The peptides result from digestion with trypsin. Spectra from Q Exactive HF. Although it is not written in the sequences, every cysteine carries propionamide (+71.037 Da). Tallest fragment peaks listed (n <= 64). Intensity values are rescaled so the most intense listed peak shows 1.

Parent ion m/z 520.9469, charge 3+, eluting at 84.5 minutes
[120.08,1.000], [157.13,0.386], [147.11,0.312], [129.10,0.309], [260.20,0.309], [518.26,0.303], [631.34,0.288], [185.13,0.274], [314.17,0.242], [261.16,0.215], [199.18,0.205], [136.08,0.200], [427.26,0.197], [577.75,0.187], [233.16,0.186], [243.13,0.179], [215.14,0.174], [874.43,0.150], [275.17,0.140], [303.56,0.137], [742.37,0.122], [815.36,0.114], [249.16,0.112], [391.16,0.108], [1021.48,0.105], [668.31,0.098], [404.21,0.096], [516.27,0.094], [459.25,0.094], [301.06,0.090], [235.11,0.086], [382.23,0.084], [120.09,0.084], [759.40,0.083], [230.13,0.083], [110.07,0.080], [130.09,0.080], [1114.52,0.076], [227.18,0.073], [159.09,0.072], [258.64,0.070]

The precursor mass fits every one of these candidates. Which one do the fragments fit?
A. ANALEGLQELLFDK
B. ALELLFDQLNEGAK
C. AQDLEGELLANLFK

Choose B, ALELLFDQLNEGAK. Matching the b and y ions to the spectrum gives 1 for A, 11 for B and 2 for C.

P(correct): 99%
Peaks accounted for: 147.11 -> y(1) +K; 275.17 -> y(3) +GA; 404.21 -> y(4) +E; 518.26 -> y(5) +N; 631.34 -> y(6) +L; 759.40 -> y(7) +Q; 874.43 -> y(8) +D; 1021.48 -> y(9) +F; 185.13 -> b(2) +AL; 314.17 -> b(3) +E; 427.26 -> b(4) +L; 129.10 -> y(1)-H2O; 130.09 -> y(1)-NH3; 742.37 -> y(7)-NH3; 157.13 -> a(2); 199.18 -> int LL-CO; 215.14 -> int LE-CO; 227.18 -> int LL; 233.16 -> int LF-CO; 243.13 -> int LE; 261.16 -> int LF; 391.16 -> int FDQ; 120.08 -> Imm-F